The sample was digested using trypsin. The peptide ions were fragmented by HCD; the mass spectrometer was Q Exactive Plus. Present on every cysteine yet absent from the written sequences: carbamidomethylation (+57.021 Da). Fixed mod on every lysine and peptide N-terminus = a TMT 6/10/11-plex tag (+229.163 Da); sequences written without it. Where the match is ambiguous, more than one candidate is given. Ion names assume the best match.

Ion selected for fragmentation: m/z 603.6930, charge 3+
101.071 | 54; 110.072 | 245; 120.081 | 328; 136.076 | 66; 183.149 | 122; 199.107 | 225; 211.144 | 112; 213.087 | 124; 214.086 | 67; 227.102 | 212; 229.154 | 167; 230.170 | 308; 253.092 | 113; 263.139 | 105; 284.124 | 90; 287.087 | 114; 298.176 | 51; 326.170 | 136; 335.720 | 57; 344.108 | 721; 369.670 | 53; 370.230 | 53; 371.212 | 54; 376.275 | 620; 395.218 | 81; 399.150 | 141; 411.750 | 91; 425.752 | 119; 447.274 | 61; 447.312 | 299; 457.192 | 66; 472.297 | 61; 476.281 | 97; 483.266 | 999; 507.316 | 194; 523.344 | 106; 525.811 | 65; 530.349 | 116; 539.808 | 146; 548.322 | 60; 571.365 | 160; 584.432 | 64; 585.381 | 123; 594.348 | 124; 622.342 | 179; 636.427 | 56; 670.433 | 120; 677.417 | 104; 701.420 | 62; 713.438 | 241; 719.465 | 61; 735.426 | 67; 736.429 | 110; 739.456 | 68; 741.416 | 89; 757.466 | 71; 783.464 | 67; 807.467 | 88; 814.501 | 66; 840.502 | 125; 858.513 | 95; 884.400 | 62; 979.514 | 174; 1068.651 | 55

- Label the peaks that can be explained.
  376.28	y1
120.08	imm(F)
230.17	intact tag
447.31	y2
571.37	b3
840.50	b6-H2O
594.35	y3
670.43	b4
530.35	y3-CH4SO
677.42	y4-CH4SO
476.28	y6^2
858.51	b6
741.42	y4
757.47	b5
739.46	b5-H2O
1068.65	b8
371.21	y4^2

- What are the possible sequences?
  VELVSTPLFM[Oxidation]AK
Probability: 99%

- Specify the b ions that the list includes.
  b3, b4, b5, b6 and b8.